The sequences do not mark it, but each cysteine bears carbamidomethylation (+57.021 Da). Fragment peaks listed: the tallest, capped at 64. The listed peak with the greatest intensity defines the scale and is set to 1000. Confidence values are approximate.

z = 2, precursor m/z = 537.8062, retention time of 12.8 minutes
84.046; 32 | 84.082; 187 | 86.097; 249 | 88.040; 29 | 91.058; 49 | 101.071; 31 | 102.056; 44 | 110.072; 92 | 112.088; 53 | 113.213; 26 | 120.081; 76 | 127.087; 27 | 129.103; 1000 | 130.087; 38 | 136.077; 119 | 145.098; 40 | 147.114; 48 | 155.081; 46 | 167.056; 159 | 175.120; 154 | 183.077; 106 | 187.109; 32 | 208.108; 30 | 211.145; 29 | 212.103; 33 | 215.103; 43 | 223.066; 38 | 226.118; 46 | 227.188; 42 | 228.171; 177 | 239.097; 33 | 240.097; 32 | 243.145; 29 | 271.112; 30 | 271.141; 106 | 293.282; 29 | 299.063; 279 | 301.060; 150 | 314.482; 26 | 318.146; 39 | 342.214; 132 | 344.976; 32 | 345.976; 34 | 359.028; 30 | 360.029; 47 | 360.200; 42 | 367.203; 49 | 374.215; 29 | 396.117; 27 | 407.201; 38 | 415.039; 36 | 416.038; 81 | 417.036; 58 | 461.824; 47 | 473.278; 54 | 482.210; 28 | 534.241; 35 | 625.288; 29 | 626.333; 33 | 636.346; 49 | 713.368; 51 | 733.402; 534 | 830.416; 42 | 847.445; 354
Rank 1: VKNPYLANR, 0.99
Calculated monoisotopic mass: 1073.5982 Da | Precursor error: -0.3 ppm
Matched peaks: imm K-NH3 84.08, imm L/I 86.10, imm R-NH3 112.09, imm Y 136.08, y1+ 175.12, b2-NH3+ 211.15, b2+ 228.17, b3+ 342.21, y3+ 360.20, y6++ 367.20, y5+ 636.35, y6+ 733.40, y7-NH3+ 830.42, y7+ 847.45

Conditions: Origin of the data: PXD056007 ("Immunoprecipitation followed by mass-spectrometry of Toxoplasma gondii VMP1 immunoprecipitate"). The biological material was derived from Toxoplasma gondii RH. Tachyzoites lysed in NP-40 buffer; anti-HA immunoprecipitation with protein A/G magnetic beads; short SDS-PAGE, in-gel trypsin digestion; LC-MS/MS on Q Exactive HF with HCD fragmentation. Sample details: strain: RH TIR1; material: tachyzoites grown in human foreskin fibroblasts; genotype: parental (RHTIR1); treatment: no auxin (IAA); time: 48 h post-infection; extract: anti-HA immunoprecipitate. Protein cleavage by trypsin. Instrument: Q Exactive HF (fragmentation by HCD).